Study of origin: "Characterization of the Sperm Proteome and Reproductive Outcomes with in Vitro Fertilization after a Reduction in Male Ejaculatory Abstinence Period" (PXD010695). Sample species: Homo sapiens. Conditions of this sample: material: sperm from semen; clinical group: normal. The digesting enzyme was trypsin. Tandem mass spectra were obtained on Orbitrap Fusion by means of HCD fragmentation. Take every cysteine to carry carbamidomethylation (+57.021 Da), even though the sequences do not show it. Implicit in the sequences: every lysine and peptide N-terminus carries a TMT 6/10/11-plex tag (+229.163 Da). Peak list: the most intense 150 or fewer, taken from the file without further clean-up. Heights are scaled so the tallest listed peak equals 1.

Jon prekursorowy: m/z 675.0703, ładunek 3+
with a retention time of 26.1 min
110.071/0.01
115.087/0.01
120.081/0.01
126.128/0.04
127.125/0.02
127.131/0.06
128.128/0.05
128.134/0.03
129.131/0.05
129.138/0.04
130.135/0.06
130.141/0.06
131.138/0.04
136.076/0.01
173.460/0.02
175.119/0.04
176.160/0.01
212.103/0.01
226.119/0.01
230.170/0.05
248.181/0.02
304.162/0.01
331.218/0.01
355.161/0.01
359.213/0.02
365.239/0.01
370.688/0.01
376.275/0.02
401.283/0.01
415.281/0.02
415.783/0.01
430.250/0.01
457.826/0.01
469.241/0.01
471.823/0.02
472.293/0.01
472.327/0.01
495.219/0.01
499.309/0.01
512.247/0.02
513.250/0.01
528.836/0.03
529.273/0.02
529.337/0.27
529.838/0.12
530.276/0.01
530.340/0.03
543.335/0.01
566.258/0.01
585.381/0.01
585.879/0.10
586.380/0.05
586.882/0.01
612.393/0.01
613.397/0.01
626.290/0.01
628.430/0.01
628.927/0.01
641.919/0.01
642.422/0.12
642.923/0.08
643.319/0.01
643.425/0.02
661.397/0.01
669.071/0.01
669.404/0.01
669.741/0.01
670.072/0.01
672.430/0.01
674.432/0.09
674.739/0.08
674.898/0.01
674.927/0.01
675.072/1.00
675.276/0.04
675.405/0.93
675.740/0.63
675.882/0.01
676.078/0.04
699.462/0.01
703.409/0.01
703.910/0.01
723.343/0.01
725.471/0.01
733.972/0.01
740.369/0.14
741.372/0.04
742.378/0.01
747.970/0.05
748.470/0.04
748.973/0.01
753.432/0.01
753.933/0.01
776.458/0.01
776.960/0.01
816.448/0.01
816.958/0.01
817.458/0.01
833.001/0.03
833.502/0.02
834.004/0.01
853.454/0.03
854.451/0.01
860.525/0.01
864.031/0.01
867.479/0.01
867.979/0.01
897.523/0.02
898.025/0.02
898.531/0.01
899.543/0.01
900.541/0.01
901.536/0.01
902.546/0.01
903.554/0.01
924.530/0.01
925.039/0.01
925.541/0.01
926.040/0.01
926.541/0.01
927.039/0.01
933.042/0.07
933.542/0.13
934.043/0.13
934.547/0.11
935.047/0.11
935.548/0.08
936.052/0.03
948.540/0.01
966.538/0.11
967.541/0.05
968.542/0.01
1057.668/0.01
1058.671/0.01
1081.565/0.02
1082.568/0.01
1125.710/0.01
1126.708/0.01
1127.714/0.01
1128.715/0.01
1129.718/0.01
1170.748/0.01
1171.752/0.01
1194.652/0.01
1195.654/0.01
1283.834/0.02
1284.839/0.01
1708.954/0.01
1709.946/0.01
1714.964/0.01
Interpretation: ELKIDIIPNPQER - confident, 99%
Precursor mass error: +0.6 ppm; Intensity explained: 79%; Backbone bonds with an ion: 11 of 12; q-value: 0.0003; Measured neutral mass: 2022.189 Da; Order taken from the database: P10-Q11
Peaks accounted for: 175.119 is y1, 304.162 is y2, 529.273 is y4, 643.319 is y5, 740.369 is y6, 370.688 is y6 2+, 853.454 is y7, 966.538 is y8, 1081.565 is y9, 1194.652 is y10, 776.458 is y11 2+, 833.001 is y12 2+, 359.213 is b1, 472.293 is b2, 415.281 is b3 2+, 471.823 is b4 2+, 1057.668 is b5, 529.337 is b5 2+, 1170.748 is b6, 585.879 is b6 2+, 1283.834 is b7, 642.422 is b7 2+, 747.970 is b9 2+, 860.525 is b11 2+, 925.039 is b12 2+, 512.247 is y4-NH3, 626.290 is y5-NH3, 723.343 is y6-NH3, 331.218 is a1, 669.071 is prec-H2O 3+, 675.072 is prec 3+, 212.103 is int PN, 226.119 is int PQ, 355.161 is int PQE, 566.258 is int PNPQE, 586.380 is int KID, 699.462 is int LKID, 230.170 is whole tag, 126.128 is reporter ion, 127.125 is reporter ion, 127.131 is reporter ion, 128.128 is reporter ion, 128.134 is reporter ion, 129.131 is reporter ion, 129.138 is reporter ion, 130.135 is reporter ion, 130.141 is reporter ion, 131.138 is reporter ion, 415.783 is b3 2+ iso1, 472.327 is b4 2+ iso1, 513.250 is y4-NH3 iso1, 529.838 is b5 2+ iso1, 530.276 is y4 iso1, 530.340 is b5 2+ iso2, 642.923 is b7 2+ iso1, 643.425 is b7 2+ iso2, 669.404 is prec-H2O 3+ iso1, 669.741 is prec-H2O 3+ iso2, 670.072 is prec-H2O 3+ iso3, 675.405 is prec 3+ iso1, 675.740 is prec 3+ iso2, 676.078 is prec 3+ iso3, 741.372 is y6 iso1, 742.378 is y6 iso2, 748.470 is b9 2+ iso1, 748.973 is b9 2+ iso2, 776.960 is y11 2+ iso1, 833.502 is y12 2+ iso1, 834.004 is y12 2+ iso2, 854.451 is y7 iso1, 925.541 is b12 2+ iso1, 926.040 is b12 2+ iso2, 926.541 is b12 2+ iso3, 967.541 is y8 iso1, 968.542 is y8 iso2, 1058.671 is b5 iso1, 1082.568 is y9 iso1, 1171.752 is b6 iso1, 1195.654 is y10 iso1, 1284.839 is b7 iso1